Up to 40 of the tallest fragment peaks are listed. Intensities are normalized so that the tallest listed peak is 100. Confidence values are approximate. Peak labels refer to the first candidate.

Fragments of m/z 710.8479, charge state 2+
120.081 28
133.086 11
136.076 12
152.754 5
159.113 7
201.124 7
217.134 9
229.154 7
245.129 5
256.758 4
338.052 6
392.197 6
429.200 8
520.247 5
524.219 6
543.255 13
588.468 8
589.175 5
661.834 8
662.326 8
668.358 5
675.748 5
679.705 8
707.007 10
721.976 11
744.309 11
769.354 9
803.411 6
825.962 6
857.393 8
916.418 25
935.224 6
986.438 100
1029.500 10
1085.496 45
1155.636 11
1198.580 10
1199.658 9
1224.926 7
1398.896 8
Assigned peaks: b4 524.219, b6 744.309, b7 857.393, b7(2+) 429.200, b8 986.438, b9 1085.496, b9(2+) 543.255, b10 1198.580, immonium F 120.081, immonium Y 136.076
Top candidate: RHDDGYLEVIGF, probability 75%; else RHDDGYIEVIGF, probability 25%
Leucine and isoleucine cannot be told apart here.

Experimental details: Taxonomy: Homo sapiens. Recorded for this sample: material: primary tumor tissue (colon); clinical group: colorectal adenocarcinoma; extract: HLA class I peptides (W6/32 immunoprecipitation). Keep in mind that nobody digested this sample with a protease before measuring it. Tandem mass spectra were obtained on Orbitrap Ascend.